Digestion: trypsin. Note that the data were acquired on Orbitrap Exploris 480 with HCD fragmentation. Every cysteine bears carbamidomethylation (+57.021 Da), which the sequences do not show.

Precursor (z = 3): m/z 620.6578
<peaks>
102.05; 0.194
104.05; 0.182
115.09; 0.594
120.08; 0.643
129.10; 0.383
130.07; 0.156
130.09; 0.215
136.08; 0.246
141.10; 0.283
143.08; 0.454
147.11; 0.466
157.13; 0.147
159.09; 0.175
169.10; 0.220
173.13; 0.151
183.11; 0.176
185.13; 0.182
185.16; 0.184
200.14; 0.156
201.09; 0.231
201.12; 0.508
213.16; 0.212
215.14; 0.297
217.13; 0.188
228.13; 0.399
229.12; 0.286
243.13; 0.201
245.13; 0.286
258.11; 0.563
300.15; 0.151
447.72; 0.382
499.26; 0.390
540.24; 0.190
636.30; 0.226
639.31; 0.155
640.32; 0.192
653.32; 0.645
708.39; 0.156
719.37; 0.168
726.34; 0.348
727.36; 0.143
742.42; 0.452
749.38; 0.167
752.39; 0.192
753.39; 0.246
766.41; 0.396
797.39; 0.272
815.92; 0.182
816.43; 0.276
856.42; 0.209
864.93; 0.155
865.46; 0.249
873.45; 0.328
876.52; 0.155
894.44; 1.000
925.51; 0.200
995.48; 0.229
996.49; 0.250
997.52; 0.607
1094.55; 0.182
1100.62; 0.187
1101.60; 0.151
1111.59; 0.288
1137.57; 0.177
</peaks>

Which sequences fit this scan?
APDAANLIVTPAFSDMVK
Est. probability: 99%
Competing matches: none

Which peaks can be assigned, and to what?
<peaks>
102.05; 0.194 [unassigned]
104.05; 0.182 [immonium M]
115.09; 0.594 [unassigned]
120.08; 0.643 [immonium F]
129.10; 0.383 [y1-18]
130.07; 0.156 [unassigned]
130.09; 0.215 [y1-17]
136.08; 0.246 [unassigned]
141.10; 0.283 [a2]
143.08; 0.454 [unassigned]
147.11; 0.466 [y1]
157.13; 0.147 [unassigned]
159.09; 0.175 [unassigned]
169.10; 0.220 [b2]
173.13; 0.151 [unassigned]
183.11; 0.176 [unassigned]
185.13; 0.182 [unassigned]
185.16; 0.184 [unassigned]
200.14; 0.156 [unassigned]
201.09; 0.231 [unassigned]
201.12; 0.508 [unassigned]
213.16; 0.212 [unassigned]
215.14; 0.297 [unassigned]
217.13; 0.188 [unassigned]
228.13; 0.399 [unassigned]
229.12; 0.286 [unassigned]
243.13; 0.201 [unassigned]
245.13; 0.286 [unassigned]
258.11; 0.563 [internal DAA]
300.15; 0.151 [unassigned]
447.72; 0.382 [y8^2]
499.26; 0.390 [unassigned]
540.24; 0.190 [b6]
636.30; 0.226 [b7-17]
639.31; 0.155 [unassigned]
640.32; 0.192 [unassigned]
653.32; 0.645 [b7]
708.39; 0.156 [unassigned]
719.37; 0.168 [unassigned]
726.34; 0.348 [y6]
727.36; 0.143 [unassigned]
742.42; 0.452 [unassigned]
749.38; 0.167 [b8-17]
752.39; 0.192 [unassigned]
753.39; 0.246 [y14^2]
766.41; 0.396 [b8]
797.39; 0.272 [y7]
815.92; 0.182 [unassigned]
816.43; 0.276 [unassigned]
856.42; 0.209 [unassigned]
864.93; 0.155 [unassigned]
865.46; 0.249 [b9]
873.45; 0.328 [unassigned]
876.52; 0.155 [unassigned]
894.44; 1.000 [y8]
925.51; 0.200 [unassigned]
995.48; 0.229 [y9]
996.49; 0.250 [y9 13C]
997.52; 0.607 [unassigned]
1094.55; 0.182 [y10]
1100.62; 0.187 [unassigned]
1101.60; 0.151 [unassigned]
1111.59; 0.288 [unassigned]
1137.57; 0.177 [unassigned]
</peaks>

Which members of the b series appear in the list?
b2, b6, b7, b8 and b9.

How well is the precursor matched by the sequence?
Calculated m/z 620.6572 implies an error of +0.9 ppm.

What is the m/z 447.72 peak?
Peak m/z 447.72 -> y8^2: the last 8 residues (PAFSDMVK), charge 2+.